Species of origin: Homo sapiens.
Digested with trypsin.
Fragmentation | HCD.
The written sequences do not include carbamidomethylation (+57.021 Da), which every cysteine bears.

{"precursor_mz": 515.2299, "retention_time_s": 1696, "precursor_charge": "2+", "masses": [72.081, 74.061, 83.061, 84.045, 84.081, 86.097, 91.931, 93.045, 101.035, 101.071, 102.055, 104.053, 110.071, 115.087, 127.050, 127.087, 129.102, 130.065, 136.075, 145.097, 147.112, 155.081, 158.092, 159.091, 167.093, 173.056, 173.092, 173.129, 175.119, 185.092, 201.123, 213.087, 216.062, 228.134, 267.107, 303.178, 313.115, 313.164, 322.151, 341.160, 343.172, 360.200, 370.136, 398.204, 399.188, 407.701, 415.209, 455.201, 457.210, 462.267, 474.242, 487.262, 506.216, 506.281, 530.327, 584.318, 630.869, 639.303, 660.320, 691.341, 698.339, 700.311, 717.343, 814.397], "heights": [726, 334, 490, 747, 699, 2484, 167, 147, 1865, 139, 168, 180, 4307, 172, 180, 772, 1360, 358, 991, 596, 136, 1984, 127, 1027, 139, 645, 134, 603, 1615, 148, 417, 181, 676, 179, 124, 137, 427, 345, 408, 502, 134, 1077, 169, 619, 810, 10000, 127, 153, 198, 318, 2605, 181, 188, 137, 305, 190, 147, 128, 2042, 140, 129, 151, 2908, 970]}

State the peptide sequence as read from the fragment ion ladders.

A neutral mass of 1028.445 Da follows from the precursor at m/z 515.2299 with charge 2+.

y ions, from the C-terminus, starting at water plus a proton (19.018):
y1 175.119: +156.101 = R
y2 303.178: +128.059 = Q
y3 360.200: +57.022 = G
y4 474.242: +114.042 = N
y5 660.320: +186.078 = W
y6 717.343: +57.023 = G
y7 814.397: +97.054 = P
Delta (MH+ - last y): 215.06 = unidentified residues

b series, reading in from the N-terminus, initial value a proton (1.007):
b1 101.035: +100.028 = G with the terminal +43.01
b2 216.062: +115.027 = D
b3 313.115: +97.053 = P
b4 370.136: +57.021 = G

The peptide matched here is (carb)-GDPGWNGQR; its mass is calculated as 1028.442 Da.

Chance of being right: 99%
Fragment ions:
| m/z | ion |
|---|---|
| 175.119 | y(1) |
| 303.178 | y(2) |
| 360.200 | y(3) |
| 474.242 | y(4) |
| 660.320 | y(5) |
| 717.343 | y(6) |
| 814.397 | y(7) |
| 407.701 | y(7)++ |
| 101.035 | b(1) |
| 216.062 | b(2) |
| 313.115 | b(3) |
| 370.136 | b(4) |
| 158.092 | y(1)-NH3 |
| 343.172 | y(3)-NH3 |
| 457.210 | y(4)-NH3 |
| 322.151 | y(5)-NH3++ |
| 700.311 | y(6)-NH3 |
| 399.188 | y(7)-NH3++ |
| 127.087 | int PG-CO |
| 155.081 | int PG |
| 185.092 | int DP-CO |
| 213.087 | int DP |
| 341.160 | int PGW |
| 455.201 | int PGWN |
| 84.045 | imm Q-NH3 |
| 101.071 | imm Q |
| 159.091 | imm W |